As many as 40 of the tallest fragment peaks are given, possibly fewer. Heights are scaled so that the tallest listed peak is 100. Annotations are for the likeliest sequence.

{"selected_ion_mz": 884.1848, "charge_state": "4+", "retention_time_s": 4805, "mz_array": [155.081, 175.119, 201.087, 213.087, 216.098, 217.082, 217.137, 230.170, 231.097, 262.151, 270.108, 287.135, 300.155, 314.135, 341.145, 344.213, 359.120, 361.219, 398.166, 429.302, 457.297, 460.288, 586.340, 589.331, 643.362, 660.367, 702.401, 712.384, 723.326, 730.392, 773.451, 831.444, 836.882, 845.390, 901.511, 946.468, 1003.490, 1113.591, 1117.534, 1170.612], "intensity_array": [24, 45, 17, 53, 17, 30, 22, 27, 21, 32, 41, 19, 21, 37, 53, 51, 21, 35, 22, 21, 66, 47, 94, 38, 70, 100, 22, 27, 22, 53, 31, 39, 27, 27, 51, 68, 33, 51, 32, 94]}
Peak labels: y1 +R 175.12; y2 +S 262.15; y3 +V 361.22; y4 +V 460.29; y5 +E 589.33; y6 +A 660.37; y7 +I 773.45; y8 +Q 901.51; y10 +PD 1113.59; y11 +G 1170.61; b1 +(tmt)-N 344.21; b2 +L 457.30; b3 +E 586.34; b4 +G 643.36; b5 +S 730.39; b6 +T 831.44; b7 +D 946.47; b8 +G 1003.49; b9 +N 1117.53; b5-H2O 712.38; a2 429.30; a5 702.40; internal GP 155.08; internal AE 201.09; internal PD 213.09; internal NT 216.10; internal TD 217.08; internal TE 231.10; internal GPD 270.11; internal LEG 300.16; internal PDQ 341.15; internal DEN 359.12; internal GPDQ 398.17; intact tag 230.17
Proposed sequence: (tmt)-NLEGSTDGNTDENLMLTETVGPDQIAEVVSR, 0.99
Calculated mass: 3532.7042 Da; Explained intensity: 90%; Cleavages seen: 19 of 30; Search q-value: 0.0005; From protein: Chaperone protein ClpB1 (KIW84_041651, A0A9D4XAN9); Protein positions: 516-546; Organism: Pisum sativum; Neutral mass: 3532.710 Da; Order not fixed by the main ion series: T10-V20, P22-D23

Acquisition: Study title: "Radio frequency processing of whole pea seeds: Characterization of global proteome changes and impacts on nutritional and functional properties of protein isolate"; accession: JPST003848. Origin (species): Lathyrus oleraceus subsp. oleraceus. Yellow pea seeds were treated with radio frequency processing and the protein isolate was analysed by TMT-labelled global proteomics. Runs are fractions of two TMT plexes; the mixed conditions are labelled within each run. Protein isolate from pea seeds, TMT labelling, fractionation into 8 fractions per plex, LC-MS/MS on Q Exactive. The sample: material: seed protein isolate. Enzymatic digestion was performed using trypsin. Mass spectrometer: Q Exactive. Fragmentation method: HCD.